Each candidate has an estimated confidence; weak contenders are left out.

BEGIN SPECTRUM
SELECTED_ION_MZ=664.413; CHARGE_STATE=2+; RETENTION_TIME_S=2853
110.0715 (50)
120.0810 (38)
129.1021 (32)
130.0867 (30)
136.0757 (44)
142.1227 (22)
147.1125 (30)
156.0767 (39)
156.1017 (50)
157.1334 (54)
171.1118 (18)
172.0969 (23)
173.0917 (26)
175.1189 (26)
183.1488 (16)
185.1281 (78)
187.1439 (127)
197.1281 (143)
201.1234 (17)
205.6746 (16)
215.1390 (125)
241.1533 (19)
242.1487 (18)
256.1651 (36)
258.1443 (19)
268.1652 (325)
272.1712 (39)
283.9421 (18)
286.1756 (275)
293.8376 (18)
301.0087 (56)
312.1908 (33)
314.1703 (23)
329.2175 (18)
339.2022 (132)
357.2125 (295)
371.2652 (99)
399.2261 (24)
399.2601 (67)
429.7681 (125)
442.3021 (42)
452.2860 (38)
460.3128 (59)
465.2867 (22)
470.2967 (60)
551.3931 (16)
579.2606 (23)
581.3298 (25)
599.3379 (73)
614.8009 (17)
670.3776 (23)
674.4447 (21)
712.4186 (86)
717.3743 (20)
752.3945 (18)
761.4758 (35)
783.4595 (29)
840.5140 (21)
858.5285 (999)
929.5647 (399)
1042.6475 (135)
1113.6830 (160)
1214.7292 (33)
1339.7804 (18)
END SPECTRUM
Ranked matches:
- ITALAPSTIK(+72.02)IK | high, 90%
Theoretical neutral mass: 1326.8123 Da
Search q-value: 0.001
Measured neutral mass: 1326.811 Da
Cleavage: one end was not made by the enzyme
What each peak is:
129.1021  y1-H2O
130.0867  y1-NH3
147.1125  y1
157.1334  AL-CO internal
173.0917  TA internal
185.1281  AL internal
187.1439  a2
197.1281  b2-H2O
215.1390  b2
256.1651  ALA internal
268.1652  b3-H2O
286.1756  b3
357.2125  TALA internal
371.2652  a4
399.2261  PSTI internal
399.2601  b4
429.7681  y7 2+
442.3021  y3-H2O
452.2860  b5-H2O
460.3128  y3
465.2867  y8 2+
470.2967  b5
599.3379  PSTIK(+72.02) internal
674.4447  y5
712.4186  PSTIK(+72.02)I internal
761.4758  y6
840.5140  y7-H2O
858.5285  y7
929.5647  y8
1042.6475  y9
1113.6830  y10
1214.7292  y11

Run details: The origin of the sample is Frankliniella sp. BIOUG14947-G11. Experimental condition: material: whole insect; extract: anti-lactyllysine immunoaffinity enrichment. Protease: trypsin. Precursors were fragmented using HCD; instrument: Q Exactive HF.